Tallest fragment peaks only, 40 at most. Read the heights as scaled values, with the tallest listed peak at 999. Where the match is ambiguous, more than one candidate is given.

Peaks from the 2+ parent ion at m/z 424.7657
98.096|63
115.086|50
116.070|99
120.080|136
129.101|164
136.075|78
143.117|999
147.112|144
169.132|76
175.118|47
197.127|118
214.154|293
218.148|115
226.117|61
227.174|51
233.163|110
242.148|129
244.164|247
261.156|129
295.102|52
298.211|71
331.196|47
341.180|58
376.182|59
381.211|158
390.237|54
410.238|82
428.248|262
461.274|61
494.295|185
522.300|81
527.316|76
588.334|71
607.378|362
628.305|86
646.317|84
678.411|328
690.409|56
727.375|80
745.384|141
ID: [Carbamidomethyl]-LAILYAK, probability 85%
Mods: carbamidomethylation on the N-terminus | Elemental formula: C41H69N9O10 | Calculated monoisotopic mass: 847.5167 Da | Precursor error: +0.1 ppm | Share of listed intensity explained: 58% | Bond coverage: 6 of 6 | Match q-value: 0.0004 | Order not fixed by the main ion series: none
Peak annotations: y1 147.11 | y2 218.15 | y3 381.21 | y4 494.30 | y5 607.38 | y6 678.41 | b2 242.15 | y1-18 129.10 | y6-17^2+ 331.20 | a1 143.12 | a2 214.15 | internal-IL 227.17 | internal-AIL 298.21 | internal-ILY 390.24 | internal-AILY 461.27 | imm. Y 136.08

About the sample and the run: Species: Homo sapiens. The peptides come from proteins digested with trypsin. Fragmentation by HCD; spectra measured on Orbitrap Fusion Lumos.